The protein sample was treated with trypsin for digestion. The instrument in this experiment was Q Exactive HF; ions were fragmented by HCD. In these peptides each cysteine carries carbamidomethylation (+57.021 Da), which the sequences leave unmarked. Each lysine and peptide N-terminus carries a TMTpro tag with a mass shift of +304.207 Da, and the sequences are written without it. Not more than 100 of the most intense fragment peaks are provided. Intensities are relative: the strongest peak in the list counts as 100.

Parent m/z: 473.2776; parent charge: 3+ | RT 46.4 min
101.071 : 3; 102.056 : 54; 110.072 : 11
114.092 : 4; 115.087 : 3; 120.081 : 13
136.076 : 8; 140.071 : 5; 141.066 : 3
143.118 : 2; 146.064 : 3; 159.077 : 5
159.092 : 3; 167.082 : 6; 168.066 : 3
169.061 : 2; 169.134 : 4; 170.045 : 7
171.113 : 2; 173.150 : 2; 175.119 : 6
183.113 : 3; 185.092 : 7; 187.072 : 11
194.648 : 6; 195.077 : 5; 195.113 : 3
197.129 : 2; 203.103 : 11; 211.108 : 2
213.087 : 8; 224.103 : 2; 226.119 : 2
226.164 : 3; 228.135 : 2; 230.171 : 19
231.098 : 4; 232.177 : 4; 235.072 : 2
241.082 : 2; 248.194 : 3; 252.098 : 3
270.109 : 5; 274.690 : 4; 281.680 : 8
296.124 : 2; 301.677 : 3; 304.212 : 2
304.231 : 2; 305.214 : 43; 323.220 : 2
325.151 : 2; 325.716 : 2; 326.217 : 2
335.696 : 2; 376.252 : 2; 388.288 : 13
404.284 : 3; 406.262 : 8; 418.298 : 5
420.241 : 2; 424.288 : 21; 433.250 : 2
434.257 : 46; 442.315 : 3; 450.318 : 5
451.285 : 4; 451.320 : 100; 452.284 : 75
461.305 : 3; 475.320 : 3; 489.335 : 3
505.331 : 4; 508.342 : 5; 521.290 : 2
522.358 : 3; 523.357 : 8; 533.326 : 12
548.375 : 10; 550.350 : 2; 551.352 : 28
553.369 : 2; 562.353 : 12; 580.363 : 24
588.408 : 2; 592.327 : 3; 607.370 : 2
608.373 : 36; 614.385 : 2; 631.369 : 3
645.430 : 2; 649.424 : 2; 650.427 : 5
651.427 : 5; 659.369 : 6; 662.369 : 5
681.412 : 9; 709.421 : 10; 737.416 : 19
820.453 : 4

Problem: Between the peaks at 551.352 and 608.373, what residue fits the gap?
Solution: They sit 57.021 apart, and that matches glycine (G) (residue mass 57.021).

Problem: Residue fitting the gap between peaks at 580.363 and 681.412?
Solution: The gap is 101.049, which matches threonine (T), residue mass 101.048.

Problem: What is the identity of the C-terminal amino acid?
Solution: K (lysine).

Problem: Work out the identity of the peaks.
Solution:
102.06 immonium E
120.08 immonium F
159.08 int GE-CO
169.06 int GE-H2O
187.07 int GE
203.10 int ET-CO
213.09 int ET-H2O
226.16 y1++
231.10 int ET
281.68 y2-H2O++
305.21 whole tag
424.29 a1
451.32 y1
452.28 b1
523.36 a2
551.35 b2
562.35 y2-H2O
580.36 y2
608.37 b3
681.41 y3
709.42 a4
737.42 b4
820.45 b5-H2O

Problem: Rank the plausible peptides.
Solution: FVGETEK
Confidence in the match: 0.98

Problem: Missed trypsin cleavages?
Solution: No.